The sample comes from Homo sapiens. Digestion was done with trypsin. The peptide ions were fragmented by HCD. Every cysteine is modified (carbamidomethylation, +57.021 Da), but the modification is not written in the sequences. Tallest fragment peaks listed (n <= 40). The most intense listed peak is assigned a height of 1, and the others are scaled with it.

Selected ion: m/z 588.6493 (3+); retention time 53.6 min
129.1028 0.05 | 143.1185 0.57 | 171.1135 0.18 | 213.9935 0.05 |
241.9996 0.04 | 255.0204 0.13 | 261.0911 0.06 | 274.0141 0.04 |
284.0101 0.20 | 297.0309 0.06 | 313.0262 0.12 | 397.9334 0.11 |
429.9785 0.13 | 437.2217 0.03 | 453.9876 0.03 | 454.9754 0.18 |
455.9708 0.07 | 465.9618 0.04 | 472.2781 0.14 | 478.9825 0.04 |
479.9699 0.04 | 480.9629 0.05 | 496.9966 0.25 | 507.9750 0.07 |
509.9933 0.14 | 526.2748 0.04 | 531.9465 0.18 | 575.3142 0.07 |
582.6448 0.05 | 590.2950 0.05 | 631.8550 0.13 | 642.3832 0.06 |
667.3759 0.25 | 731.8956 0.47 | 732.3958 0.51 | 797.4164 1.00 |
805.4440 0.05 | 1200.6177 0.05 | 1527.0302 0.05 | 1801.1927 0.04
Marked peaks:
ion	m/z
y1-18	129.1028
a2	143.1185
b2	171.1135
internal-ME	261.0911
y4	472.2781
y14^3	531.9465
y10^2	575.3142
precursor-18^3	582.6448
b11^2	590.2950
y11^2	631.8550
y6	642.3832
y12^2	667.3759
y13^2	731.8956
y13^2 M+1	732.3958
y14^2	797.4164
y7	805.4440
ID: GLMEAISEKYGLPVEK
Match confidence: 0.99
Other possibilities: -
Molecular formula: C79H130N18O25S | Calculated monoisotopic mass: 1762.9175 Da | Precursor error: +4.8 ppm | Intensity explained: 65% | Bonds covered: 9 of 15 | Precursor neutral mass: 1762.926 Da | Residues whose order the peaks leave open: G1-L2, S7-K9, P13-K16